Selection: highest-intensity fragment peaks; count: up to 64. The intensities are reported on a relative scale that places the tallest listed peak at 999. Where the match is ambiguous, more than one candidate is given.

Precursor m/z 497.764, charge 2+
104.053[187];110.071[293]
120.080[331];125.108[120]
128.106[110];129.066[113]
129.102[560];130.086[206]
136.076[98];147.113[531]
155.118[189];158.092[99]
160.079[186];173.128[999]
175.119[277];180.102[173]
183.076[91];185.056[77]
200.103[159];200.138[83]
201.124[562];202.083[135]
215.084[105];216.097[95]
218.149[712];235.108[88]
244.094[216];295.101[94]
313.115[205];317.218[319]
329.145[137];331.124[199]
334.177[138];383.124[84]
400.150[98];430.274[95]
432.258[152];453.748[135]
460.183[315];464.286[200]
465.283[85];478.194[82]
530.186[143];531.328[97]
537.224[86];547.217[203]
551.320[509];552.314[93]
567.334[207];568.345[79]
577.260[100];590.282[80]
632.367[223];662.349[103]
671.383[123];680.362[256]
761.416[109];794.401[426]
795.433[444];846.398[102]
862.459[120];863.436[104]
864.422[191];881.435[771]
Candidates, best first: {"LSNESFVAK": 0.99}
Mods: none
Chemical formula: C44H71N11O15
Theoretical neutral mass: 993.5131 Da
Bond coverage: 8 of 8
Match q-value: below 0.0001
Source protein: Valine--tRNA ligase (valS, Q1LK19)
Measured neutral mass: 993.513 Da
Order not shown by the fragments: none
Peaks accounted for:
- 120.080: immonium F
- 129.102: y1-H2O
- 130.086: y1-NH3
- 147.113: y1
- 173.128: a2
- 200.138: y2-H2O
- 201.124: b2
- 202.083: SN internal
- 216.097: NE-CO internal
- 218.149: y2
- 235.108: SF internal
- 244.094: NE internal
- 313.115: SNE-H2O internal
- 317.218: y3
- 331.124: SNE internal
- 334.177: SFV internal
- 464.286: y4
- 478.194: NESF internal
- 551.320: y5
- 662.349: y6-H2O
- 680.362: y6
- 794.401: y7
- 881.435: y8

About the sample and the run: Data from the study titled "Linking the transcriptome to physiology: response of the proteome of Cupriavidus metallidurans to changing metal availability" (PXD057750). Material from Cupriavidus metallidurans CH34 was analysed. Recorded for this sample: medium: Tris-buffered mineral salt medium with sodium gluconate. The peptides result from digestion with trypsin. Peptides were fragmented with HCD and the spectra were recorded on Orbitrap Exploris 480.